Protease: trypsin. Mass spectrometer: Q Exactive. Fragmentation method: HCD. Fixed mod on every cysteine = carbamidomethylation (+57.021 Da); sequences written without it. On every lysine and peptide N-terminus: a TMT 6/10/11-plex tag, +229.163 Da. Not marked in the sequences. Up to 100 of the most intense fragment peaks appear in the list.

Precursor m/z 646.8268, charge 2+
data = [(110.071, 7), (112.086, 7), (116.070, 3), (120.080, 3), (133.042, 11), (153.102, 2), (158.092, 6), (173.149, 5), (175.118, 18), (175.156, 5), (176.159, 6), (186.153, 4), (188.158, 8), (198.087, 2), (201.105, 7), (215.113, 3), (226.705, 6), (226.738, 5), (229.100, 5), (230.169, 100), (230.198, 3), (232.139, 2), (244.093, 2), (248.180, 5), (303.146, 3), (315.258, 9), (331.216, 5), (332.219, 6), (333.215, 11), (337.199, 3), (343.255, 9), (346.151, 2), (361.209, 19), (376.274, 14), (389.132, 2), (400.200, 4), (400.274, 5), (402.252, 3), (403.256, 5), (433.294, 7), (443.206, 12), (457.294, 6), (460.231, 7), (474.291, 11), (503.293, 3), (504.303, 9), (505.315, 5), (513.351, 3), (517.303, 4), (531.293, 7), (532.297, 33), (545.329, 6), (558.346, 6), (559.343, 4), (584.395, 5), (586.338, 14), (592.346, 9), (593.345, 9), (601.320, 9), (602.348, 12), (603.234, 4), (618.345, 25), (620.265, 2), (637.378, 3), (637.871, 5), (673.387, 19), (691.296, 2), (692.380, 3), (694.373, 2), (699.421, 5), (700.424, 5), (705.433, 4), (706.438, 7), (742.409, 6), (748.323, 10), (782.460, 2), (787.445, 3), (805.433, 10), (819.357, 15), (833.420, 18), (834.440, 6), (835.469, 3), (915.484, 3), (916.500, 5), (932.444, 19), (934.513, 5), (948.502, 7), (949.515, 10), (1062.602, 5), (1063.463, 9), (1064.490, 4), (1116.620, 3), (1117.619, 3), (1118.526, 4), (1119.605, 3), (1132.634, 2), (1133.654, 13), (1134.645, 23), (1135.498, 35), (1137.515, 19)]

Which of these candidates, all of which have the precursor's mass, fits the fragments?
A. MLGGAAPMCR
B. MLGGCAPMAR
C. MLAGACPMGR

The answer is MLAGACPMGR, option C. Series b and y, matched ions: 6 for A, 6 for B and 16 for C.

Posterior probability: 0.99
Marked peaks:
mz,ion
112.086,imm. R-17
133.042,imm. C(cam)
158.092,y1-17
175.118,y1
215.113,y2-17
230.169,intact tag
232.139,y2
333.215,a1
346.151,y6^2
361.209,b1
389.132,CPM internal
443.206,y4-17
460.231,y4
474.291,b2
545.329,b3
602.348,b4
603.234,y5-17
620.265,y5
673.387,b5
691.296,y6
748.323,y7
805.433,a6
819.357,y8
833.420,b6
932.444,y9
1118.526,b9